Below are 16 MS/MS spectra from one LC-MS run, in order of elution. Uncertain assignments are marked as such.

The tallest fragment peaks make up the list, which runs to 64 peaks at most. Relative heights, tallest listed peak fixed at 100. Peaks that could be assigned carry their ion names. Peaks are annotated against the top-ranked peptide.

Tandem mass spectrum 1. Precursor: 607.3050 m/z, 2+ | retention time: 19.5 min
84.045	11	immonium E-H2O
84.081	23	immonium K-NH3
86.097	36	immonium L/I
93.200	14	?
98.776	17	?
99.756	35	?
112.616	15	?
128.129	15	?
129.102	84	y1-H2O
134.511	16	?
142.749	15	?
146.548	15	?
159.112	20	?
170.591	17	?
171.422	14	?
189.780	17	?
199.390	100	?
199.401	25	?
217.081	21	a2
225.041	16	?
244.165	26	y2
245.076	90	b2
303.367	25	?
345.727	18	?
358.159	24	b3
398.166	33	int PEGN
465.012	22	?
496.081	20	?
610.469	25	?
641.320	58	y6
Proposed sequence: DELSKPEGNPK
ID confidence: highly likely
Monoisotopic mass: 1212.5986 Da; Protein match: Putative ribonucleic acid binding protein S1 (G4VJB4)

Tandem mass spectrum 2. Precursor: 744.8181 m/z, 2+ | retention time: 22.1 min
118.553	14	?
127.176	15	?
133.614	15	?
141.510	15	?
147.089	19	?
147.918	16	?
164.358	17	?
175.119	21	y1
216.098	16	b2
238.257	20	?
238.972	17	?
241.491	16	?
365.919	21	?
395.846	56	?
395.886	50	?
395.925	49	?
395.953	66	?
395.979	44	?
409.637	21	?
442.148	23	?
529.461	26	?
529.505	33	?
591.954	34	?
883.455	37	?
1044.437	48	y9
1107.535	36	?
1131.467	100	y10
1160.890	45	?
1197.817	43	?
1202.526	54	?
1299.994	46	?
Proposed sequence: NTAASSMAEHC[Carbamidomethyl]GPR
ID confidence: highly likely
Monoisotopic mass: 1487.6245 Da; Protein match: Syntaxin binding protein-1,2,3, putative (A0A3Q0KP16)

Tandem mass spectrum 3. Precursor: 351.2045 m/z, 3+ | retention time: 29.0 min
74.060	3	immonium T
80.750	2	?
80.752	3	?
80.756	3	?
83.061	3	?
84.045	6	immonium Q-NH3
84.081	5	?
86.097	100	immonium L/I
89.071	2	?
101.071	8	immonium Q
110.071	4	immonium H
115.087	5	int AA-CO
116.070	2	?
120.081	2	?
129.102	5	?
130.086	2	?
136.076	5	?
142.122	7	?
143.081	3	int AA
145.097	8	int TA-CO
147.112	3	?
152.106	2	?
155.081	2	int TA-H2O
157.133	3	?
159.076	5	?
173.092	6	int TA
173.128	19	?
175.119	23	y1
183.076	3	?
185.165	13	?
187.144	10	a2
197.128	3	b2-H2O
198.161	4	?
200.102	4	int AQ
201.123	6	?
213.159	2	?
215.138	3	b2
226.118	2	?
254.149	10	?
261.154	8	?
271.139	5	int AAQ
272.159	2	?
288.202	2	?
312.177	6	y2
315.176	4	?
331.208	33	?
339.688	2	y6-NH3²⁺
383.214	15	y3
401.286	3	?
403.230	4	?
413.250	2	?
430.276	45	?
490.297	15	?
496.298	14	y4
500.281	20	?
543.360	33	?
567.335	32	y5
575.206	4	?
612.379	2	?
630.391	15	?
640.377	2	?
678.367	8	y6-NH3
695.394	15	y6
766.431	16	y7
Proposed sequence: LTAAQALAHR
ID confidence: almost certain
Monoisotopic mass: 1050.5934 Da
Apparently also in the isolation window: ASLVGVR, 2+, precursor 351.22. Ions: b2 159.076, b3 272.159, y3 331.208, y4 430.276, y5 543.360, y6 630.391

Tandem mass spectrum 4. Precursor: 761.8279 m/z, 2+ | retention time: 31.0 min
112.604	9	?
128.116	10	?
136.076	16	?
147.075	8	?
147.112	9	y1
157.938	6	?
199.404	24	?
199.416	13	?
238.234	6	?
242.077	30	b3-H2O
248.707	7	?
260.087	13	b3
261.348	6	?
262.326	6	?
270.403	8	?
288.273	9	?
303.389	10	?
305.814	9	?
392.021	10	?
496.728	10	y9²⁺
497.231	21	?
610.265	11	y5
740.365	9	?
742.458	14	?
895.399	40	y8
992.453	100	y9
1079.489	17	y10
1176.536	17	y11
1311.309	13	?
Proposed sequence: DGSSPSPPSTATC[Carbamidomethyl]MK
ID confidence: almost certain
Monoisotopic mass: 1521.6439 Da; Protein match: Glycogen debranching enzyme (A0A3Q0KC14)

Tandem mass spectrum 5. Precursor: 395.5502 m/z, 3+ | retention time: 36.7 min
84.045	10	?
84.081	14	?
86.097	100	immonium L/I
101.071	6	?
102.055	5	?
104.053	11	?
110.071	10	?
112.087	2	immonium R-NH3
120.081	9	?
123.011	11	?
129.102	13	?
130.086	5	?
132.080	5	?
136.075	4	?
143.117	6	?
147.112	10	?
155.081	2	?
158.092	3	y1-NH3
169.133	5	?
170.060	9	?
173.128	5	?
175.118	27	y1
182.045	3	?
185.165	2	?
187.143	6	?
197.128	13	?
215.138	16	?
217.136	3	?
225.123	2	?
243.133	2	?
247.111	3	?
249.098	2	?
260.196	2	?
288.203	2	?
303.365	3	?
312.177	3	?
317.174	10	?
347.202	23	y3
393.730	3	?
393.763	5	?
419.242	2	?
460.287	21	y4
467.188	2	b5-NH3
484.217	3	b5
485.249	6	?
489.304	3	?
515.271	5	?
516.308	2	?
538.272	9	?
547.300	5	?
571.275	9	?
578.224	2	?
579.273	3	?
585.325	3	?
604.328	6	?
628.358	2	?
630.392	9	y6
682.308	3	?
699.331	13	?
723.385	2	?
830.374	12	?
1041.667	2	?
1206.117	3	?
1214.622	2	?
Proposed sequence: NPSNAAGLITAR
ID confidence: highly likely
Monoisotopic mass: 1183.6309 Da

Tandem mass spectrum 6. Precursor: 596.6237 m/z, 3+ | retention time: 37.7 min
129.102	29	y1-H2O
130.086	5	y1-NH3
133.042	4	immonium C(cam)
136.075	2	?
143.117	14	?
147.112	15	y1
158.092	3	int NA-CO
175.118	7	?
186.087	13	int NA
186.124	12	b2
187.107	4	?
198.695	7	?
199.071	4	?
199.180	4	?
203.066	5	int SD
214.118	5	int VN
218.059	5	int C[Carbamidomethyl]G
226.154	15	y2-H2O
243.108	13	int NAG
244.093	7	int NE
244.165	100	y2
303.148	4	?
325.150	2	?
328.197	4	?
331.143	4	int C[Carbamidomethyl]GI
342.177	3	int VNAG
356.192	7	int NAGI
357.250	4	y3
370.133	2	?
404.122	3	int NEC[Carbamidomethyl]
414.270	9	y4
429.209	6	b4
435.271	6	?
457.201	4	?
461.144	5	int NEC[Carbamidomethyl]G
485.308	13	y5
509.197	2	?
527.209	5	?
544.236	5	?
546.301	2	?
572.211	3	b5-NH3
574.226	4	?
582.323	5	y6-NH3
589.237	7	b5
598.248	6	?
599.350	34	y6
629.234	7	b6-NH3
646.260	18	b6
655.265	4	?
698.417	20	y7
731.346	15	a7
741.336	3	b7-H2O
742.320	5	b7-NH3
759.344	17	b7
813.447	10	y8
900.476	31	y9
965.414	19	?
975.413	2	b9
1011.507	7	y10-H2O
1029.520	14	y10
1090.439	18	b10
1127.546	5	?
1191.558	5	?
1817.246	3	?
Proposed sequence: GKNEC[Carbamidomethyl]GIESDVNAGIPK
ID confidence: almost certain
Monoisotopic mass: 1786.8520 Da; Protein match: Cathepsin B-like cysteine proteinase (cb2, Q95PM1)

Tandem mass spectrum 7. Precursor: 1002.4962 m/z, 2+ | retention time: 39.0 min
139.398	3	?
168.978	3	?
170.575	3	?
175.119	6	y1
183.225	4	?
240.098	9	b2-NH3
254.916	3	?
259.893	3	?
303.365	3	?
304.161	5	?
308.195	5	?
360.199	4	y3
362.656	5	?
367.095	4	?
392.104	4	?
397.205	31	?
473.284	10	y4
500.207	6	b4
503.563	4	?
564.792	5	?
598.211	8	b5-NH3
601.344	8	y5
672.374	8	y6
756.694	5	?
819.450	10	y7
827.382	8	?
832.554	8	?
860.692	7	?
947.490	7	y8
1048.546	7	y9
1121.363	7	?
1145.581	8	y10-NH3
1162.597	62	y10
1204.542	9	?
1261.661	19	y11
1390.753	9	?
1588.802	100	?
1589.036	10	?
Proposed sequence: QQENDKVNTQFAQLANR
ID confidence: almost certain
Monoisotopic mass: 2002.9821 Da; Protein match: Putative alpha-actinin (A0A3Q0KE94)

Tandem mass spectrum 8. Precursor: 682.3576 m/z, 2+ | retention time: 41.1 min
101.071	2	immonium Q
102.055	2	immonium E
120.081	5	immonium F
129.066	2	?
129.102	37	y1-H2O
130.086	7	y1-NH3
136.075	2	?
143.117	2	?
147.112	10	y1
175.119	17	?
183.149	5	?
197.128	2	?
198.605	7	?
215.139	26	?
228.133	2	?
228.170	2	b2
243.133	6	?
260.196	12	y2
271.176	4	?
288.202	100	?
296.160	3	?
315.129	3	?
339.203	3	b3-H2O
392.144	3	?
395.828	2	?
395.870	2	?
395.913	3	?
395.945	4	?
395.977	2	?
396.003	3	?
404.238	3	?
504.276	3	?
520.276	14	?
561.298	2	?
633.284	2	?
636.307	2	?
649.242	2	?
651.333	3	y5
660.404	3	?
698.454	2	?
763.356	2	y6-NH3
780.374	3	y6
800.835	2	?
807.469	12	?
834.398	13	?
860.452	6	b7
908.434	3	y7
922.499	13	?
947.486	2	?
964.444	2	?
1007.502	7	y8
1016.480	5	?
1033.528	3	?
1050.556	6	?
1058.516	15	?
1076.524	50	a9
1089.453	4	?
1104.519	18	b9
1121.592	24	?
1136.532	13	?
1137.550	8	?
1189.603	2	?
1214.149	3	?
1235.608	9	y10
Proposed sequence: KVEVQEFEDIK
ID confidence: almost certain
Monoisotopic mass: 1362.7031 Da

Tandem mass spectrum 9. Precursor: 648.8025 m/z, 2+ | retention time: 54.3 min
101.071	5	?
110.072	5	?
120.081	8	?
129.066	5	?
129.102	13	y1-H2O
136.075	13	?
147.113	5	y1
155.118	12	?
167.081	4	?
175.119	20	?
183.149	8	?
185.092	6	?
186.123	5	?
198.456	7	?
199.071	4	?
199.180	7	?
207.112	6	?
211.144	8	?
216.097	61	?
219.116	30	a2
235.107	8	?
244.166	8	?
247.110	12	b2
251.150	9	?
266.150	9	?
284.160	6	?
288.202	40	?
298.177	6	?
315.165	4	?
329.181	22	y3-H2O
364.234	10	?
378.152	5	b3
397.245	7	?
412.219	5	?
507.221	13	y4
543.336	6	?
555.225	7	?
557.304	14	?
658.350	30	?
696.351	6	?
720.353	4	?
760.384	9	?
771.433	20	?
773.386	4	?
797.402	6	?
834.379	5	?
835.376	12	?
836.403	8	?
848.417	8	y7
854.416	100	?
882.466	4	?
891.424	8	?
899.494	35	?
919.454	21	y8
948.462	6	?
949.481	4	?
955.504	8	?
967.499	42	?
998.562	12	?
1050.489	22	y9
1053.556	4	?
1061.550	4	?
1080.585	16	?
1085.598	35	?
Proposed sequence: M[Oxidation]VMADLLC[Carbamidomethyl]EAK
ID confidence: almost certain
Monoisotopic mass: 1295.5924 Da
Apparently also in the isolation window: LPSVQLTGPDLR, 2+, precursor 648.37. Ions: y1 175.119, b2 211.144, y2 288.202, b3 298.177, b4 397.245, y5 557.304, y6 658.350, y7 771.433, y8 899.494, y9 998.562, y10 1085.598

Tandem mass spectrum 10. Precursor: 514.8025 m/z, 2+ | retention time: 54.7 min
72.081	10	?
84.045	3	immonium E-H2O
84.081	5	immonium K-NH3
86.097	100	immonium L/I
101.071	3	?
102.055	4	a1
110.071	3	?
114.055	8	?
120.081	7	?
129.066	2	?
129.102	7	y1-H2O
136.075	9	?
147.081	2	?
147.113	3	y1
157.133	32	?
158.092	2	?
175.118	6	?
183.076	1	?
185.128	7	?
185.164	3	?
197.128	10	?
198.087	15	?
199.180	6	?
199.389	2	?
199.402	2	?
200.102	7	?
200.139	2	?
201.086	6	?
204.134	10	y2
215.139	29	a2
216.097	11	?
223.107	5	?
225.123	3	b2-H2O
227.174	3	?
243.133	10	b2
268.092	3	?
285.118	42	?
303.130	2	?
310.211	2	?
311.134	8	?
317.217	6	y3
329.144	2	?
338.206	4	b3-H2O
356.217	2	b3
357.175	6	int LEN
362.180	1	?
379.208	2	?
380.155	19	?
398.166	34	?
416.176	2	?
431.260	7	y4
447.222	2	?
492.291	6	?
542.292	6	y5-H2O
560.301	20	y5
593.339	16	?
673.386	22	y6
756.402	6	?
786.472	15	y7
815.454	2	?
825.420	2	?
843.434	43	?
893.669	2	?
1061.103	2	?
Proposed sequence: ELLLENLGK
ID confidence: almost certain
Monoisotopic mass: 1027.5914 Da; Protein match: Niemann-pick C1 (NPC1) (A0A3Q0KEP8)
Apparently also in the isolation window: AISYTLFGR, 2+, precursor 514.28. Ions: y1 175.118, b2 185.128, y3 379.208, y4 492.291, y5 593.339, y6 756.402, y7 843.434

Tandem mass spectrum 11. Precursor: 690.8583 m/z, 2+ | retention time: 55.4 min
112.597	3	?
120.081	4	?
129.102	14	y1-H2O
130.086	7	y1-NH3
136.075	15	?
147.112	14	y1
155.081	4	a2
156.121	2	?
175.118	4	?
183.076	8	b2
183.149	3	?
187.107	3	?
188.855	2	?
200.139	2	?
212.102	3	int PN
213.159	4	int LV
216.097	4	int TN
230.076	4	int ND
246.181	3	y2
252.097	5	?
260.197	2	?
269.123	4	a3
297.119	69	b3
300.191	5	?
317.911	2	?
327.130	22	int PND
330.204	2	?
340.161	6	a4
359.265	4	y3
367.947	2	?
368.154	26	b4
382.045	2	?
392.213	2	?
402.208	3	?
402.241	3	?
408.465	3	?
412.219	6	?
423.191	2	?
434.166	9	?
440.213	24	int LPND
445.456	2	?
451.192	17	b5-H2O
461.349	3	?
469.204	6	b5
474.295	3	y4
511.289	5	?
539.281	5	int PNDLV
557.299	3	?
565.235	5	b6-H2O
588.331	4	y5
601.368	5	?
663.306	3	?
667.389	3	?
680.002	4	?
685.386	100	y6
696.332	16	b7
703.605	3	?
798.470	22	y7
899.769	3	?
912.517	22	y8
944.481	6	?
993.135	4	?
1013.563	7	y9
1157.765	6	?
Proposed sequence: [Gln->pyro-Glu]-QANATNLPNDLVK
ID confidence: almost certain
Monoisotopic mass: 1379.7045 Da; Protein match: SBF2 domain-containing protein (G4M0L4)

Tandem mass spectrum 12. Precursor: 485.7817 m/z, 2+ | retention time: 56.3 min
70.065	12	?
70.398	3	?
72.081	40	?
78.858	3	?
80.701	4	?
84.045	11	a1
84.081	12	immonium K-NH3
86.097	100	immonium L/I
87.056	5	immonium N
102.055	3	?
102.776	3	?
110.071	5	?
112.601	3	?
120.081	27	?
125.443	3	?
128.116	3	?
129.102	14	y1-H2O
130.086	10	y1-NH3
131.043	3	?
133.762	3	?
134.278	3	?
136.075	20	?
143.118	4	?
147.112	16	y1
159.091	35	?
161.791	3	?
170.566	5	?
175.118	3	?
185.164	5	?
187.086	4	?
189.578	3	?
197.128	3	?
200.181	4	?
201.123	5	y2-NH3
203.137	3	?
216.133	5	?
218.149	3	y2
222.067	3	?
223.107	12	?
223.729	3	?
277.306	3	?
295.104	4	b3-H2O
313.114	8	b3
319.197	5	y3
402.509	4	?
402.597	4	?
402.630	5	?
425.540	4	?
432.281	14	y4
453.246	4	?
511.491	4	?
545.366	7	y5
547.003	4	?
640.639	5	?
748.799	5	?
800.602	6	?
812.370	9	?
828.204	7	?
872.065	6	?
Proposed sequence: [Gln->pyro-Glu]-QSNLLLTAK
ID confidence: almost certain
Monoisotopic mass: 969.5495 Da

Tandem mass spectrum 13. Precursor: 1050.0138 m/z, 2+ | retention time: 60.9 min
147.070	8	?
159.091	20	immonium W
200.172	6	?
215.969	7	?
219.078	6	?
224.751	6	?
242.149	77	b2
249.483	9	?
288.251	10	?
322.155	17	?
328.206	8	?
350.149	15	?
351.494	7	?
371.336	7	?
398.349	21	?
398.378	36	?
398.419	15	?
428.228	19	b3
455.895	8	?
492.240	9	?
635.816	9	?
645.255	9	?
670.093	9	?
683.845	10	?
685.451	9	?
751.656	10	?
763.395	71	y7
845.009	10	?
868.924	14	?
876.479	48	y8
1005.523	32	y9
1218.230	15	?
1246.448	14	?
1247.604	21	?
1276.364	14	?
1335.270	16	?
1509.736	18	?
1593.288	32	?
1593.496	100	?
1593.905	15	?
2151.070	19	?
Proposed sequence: IQWYFNNQEITSNSNIK
ID confidence: highly likely
Monoisotopic mass: 2098.0120 Da

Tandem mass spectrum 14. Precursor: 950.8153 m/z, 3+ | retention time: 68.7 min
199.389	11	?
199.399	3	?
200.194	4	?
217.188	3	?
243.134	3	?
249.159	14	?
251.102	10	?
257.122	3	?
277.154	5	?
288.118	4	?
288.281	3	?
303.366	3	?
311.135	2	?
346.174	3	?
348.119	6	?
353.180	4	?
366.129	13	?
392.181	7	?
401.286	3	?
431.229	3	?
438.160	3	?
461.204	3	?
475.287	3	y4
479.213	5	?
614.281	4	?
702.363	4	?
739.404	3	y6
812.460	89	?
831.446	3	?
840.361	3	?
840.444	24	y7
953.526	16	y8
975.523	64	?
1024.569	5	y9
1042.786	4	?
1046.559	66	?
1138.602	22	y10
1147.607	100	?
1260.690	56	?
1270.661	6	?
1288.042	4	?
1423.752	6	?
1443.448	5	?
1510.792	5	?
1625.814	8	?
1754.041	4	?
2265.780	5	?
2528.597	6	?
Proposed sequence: LDLEQQAIEAGSTGEAVNAITYTQTVK
ID confidence: about even
Apparently also in the isolation window: LYDSYLTAYPANELIR, 2+, precursor 951.48. Ions: b2 277.154, b3 392.181, y3 401.286, b4 479.213, y7 812.460, y8 975.523, y9 1046.559, y10 1147.607, y11 1260.690, y12 1423.752, y13 1510.792, y14 1625.814

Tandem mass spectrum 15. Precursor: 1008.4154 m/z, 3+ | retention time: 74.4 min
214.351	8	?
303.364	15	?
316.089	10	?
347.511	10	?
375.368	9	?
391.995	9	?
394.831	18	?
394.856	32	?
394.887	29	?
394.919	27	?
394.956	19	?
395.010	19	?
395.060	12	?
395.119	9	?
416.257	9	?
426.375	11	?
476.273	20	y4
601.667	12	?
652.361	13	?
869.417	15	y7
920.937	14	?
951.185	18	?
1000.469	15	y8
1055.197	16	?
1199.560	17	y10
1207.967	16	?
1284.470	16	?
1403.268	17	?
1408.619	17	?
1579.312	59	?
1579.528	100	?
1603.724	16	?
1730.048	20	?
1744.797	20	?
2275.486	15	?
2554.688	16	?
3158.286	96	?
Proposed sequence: NADMSDDMQQC[Carbamidomethyl]AVDTAAQAMTEYSIEK
ID confidence: about even

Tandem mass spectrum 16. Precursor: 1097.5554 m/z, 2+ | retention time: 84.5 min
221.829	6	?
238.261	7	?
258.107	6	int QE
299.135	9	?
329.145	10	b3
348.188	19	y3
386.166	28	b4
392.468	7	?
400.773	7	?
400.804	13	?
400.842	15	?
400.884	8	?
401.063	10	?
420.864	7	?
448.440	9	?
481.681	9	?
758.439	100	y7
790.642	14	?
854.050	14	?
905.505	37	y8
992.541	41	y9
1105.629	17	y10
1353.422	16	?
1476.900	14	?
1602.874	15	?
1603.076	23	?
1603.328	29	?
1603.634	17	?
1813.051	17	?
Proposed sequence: DVNGIQEDAFLSFPSLINSK
ID confidence: highly likely
Monoisotopic mass: 2193.0954 Da; Protein match: Putative l-lactate dehydrogenase (G4VRF8)

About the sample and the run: Sampled organism(s): Schistosoma mansoni. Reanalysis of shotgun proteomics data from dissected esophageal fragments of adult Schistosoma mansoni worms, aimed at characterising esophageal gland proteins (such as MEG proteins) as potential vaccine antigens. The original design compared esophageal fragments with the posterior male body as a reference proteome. Sample details: material: esophageal fragment of adult worm; time: adult, 45 days after mouse infection. Protein cleavage by trypsin. Spectra were acquired on Q Exactive HF.